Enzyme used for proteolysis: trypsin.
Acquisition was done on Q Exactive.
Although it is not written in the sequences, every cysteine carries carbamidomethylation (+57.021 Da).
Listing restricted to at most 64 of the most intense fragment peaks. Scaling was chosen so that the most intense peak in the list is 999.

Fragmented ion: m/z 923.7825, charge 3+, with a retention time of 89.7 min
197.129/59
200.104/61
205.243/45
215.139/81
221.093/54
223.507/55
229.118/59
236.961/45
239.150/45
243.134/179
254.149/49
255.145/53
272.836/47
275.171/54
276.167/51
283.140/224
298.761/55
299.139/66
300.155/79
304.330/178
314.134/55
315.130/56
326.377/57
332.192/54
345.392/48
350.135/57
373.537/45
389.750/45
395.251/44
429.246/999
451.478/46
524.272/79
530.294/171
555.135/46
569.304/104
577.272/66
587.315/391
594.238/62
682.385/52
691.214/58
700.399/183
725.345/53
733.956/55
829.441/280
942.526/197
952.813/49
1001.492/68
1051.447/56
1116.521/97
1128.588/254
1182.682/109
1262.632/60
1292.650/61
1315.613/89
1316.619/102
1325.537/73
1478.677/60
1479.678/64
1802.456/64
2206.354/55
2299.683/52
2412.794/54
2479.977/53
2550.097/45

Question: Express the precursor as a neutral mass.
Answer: Using (m/z − 1.00728) × 3, the mass is 2768.326 Da.

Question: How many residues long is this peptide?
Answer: The peptide is 25 residues long.

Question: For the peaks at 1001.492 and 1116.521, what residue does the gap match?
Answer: With a residue mass of 115.027, aspartate (D) matches the gap of 115.029.

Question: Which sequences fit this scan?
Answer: SPEPLSNYLDAQYYGEIEIGTPGQK - very high

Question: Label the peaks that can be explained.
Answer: int. AQ at 200.104, int. EI-CO at 215.139, int. YG at 221.093, int. LD at 229.118, int. EI at 243.134, y2 at 275.171, int. PGQ at 283.140, int. LDA at 300.155, b3 at 314.134, int. DAQ at 315.130, y3 at 332.192, int. YGE at 350.135, y4 at 429.246, b5 at 524.272, y5 at 530.294, y6-H2O at 569.304, y6 at 587.315, y7-H2O at 682.385, y7 at 700.399, b7 at 725.345, y8 at 829.441, y9 at 942.526, b9 at 1001.492, b10 at 1116.521, y11 at 1128.588, b12 at 1315.613, b12 M+1 at 1316.619, b13 at 1478.677, b13 M+1 at 1479.678

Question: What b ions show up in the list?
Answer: b3, b5, b7, b9, b10, b12 and b13.

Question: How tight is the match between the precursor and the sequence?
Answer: Theoretical m/z = 923.7800, thus error = +2.7 ppm.

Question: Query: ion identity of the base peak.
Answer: The signal at m/z 429.246 is annotated y4: the last 4 residues (PGQK), charge 1+.

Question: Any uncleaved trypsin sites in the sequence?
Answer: Count: 0.